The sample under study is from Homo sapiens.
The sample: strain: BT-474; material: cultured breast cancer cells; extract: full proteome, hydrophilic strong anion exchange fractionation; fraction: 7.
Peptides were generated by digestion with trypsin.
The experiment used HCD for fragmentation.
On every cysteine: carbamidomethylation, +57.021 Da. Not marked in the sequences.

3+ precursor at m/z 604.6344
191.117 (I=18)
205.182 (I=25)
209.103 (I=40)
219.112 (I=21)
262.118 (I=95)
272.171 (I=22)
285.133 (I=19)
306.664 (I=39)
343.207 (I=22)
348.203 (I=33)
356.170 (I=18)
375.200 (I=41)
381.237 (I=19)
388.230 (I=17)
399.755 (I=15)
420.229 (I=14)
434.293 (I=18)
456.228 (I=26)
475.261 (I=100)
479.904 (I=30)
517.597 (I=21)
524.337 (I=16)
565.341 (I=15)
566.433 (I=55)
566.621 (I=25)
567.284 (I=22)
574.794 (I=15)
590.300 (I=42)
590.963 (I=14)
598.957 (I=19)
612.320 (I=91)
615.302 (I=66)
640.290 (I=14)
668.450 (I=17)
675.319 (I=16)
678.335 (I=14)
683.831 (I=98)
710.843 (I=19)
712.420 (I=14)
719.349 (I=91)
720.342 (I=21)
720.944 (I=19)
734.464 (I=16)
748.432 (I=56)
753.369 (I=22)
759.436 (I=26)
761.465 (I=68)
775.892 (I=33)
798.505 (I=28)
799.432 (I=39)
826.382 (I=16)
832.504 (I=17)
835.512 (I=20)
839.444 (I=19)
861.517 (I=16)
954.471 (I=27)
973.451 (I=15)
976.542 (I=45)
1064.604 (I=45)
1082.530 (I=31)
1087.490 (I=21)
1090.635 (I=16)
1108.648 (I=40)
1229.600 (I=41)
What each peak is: 388.230 y3, 475.261 y4, 612.320 y5, 306.664 y5++, 839.444 y7, 420.229 y7++, 954.471 y8, 1082.530 y9, 1229.600 y10, 615.302 y10++, 683.831 y11++, 719.349 y12++, 479.904 y12+++, 775.892 y13++, 517.597 y13+++, 566.621 y14+++, 262.118 b2, 375.200 b3, 973.451 b8, 1087.490 b9, 675.319 y11-NH3++, 710.843 y12-NH3++, 753.369 b13-H2O++, 598.957 parent-NH3+++, 209.103 int AH, 285.133 int HF, 356.170 int AHF
Suggested sequence: [+43.0058]-AFIAHFQDNLHSVNR [very high]
Modifications: carbamylation on the N-terminus | Elemental formula: C80H118N26O23 | Intensity explained: 53% | Bonds covered: 12 of 14 | Protein match: Mediator of RNA polymerase II transcription subunit 27 (MED27, Q6P2C8)